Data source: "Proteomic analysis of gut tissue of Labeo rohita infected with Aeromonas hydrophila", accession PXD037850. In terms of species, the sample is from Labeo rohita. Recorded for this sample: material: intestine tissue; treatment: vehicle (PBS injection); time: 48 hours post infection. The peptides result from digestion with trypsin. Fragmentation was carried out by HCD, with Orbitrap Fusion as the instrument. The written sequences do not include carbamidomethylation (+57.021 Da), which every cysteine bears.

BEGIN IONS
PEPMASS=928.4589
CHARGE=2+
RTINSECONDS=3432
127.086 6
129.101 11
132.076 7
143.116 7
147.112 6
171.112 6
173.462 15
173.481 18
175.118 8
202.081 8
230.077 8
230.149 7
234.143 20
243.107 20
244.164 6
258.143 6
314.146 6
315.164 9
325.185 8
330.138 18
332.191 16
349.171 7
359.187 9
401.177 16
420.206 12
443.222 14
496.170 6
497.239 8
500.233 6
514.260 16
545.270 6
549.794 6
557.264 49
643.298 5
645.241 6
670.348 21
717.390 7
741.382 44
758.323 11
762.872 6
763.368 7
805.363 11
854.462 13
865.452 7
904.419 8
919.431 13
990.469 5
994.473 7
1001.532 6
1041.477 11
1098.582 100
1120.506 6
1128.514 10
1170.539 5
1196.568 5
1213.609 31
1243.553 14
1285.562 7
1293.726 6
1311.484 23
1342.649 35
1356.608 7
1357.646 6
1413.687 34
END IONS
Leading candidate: ISNQAEDPFIAIHADSK
Probability: 99%
Chemical formula: C81H126N22O28
Monoisotopic mass: 1854.9112 Da
Error: -4.3 ppm
Matched intensity: 66%
Cleavages seen: 14 of 16
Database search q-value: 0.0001
Precursor neutral mass: 1854.903 Da
Peak assignments: {"y1-H2O": 129.10, "y1": 147.11, "int. SN": 202.08, "y2": 234.14, "int. NQ": 243.11, "int. NQA": 314.15, "b3": 315.16, "int. SNQ": 330.14, "int. FIA": 332.19, "y3": 349.17, "int. SNQA": 401.18, "y4": 420.21, "b4": 443.22, "b5-NH3": 497.24, "b5": 514.26, "y10(2+)": 549.79, "y5": 557.26, "b6": 643.30, "y6": 670.35, "y7": 741.38, "b7": 758.32, "y14-NH3(2+)": 762.87, "y14-NH3(2+) iso1": 763.37, "y8": 854.46, "y9": 1001.53, "y10": 1098.58, "y11-NH3": 1196.57, "y11": 1213.61, "y12": 1342.65, "y13": 1413.69}